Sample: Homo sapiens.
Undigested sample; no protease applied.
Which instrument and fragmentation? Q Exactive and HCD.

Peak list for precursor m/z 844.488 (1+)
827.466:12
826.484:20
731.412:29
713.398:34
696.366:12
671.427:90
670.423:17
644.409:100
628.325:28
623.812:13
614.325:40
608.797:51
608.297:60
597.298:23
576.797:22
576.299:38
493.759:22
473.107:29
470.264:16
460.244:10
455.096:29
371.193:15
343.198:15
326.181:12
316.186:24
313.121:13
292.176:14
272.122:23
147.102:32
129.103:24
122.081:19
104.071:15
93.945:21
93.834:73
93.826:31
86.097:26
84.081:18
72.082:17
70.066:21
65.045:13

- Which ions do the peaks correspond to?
    644.409 y6
  272.122 b3
  371.193 b4
  614.325 b6
  713.398 b7
  597.298 b6-NH3
  696.366 b7-NH3
  343.198 a4
  826.484 precursor-H2O
  827.466 precursor-NH3
  72.082 imm V
  86.097 imm L/I

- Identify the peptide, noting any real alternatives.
  AEAVSRVL
Assignment confidence: 99%

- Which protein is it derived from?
  Copper transport protein ATOX1 (ATOX1, O00244), residues 16 to 23.

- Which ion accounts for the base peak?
  The signal at m/z 644.409 corresponds to y6, namely the last 6 residues (AVSRVL), charge 1+.

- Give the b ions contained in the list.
  b3, b4, b6 and b7.